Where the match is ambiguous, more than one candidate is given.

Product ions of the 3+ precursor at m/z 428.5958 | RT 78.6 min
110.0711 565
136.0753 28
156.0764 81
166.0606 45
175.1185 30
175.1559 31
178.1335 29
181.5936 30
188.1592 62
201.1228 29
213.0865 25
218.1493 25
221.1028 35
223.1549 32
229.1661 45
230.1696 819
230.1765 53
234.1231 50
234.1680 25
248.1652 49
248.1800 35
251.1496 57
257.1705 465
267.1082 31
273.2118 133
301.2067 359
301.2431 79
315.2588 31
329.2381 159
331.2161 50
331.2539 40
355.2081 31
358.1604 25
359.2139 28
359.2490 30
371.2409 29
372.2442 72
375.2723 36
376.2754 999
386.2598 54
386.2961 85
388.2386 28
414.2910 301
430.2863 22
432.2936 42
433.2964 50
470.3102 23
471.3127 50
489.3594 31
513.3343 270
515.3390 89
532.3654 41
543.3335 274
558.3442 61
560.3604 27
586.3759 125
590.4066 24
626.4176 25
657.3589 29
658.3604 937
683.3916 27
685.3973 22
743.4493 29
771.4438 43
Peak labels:
| m/z | ion |
|---|---|
| 376.2754 | y_1 +K[TMT6plex] |
| 513.3343 | y_2 +H |
| 257.1705 | y_2++ |
| 626.4176 | y_3 +L |
| 301.2067 | b_1 +[TMT6plex]-A |
| 414.2910 | b_2 +L |
| 543.3335 | b_3 +E |
| 658.3604 | b_4 +D |
| 771.4438 | b_5 +L |
| 359.2490 | y_1-NH3 |
| 273.2118 | a_1 |
| 386.2961 | a_2 |
| 515.3390 | a_3 |
| 743.4493 | a_5 |
| 223.1549 | internal-LH-CO |
| 251.1496 | internal-LH |
| 358.1604 | internal-LED |
| 110.0711 | Imm-H |
| 230.1696 | intact tag |
Interpretation: [TMT6plex]-ALEDLHK[TMT6plex]
Certainty: 99%
Runners-up: none close
Mods: a TMT 6/10/11-plex tag on the N-terminus and a TMT 6/10/11-plex tag on K7; Molecular formula: C52[13C]8H100N12[15N]2O16; Calculated mass: 1282.7651 Da; Precursor error: +0.4 ppm; Explained intensity: 74%; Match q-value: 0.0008; Protein: Transcription factor JunD (JUND, A0A4X1UAA4); Protein positions: 144-150; Observed mass: 1282.766 Da; Residues the ladder does not order: none

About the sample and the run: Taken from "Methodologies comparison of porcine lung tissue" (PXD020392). Taxon: Sus scrofa domesticus. Peptides were generated by digestion with trypsin. The instrument was Orbitrap Fusion Lumos, and the fragmentation method was HCD.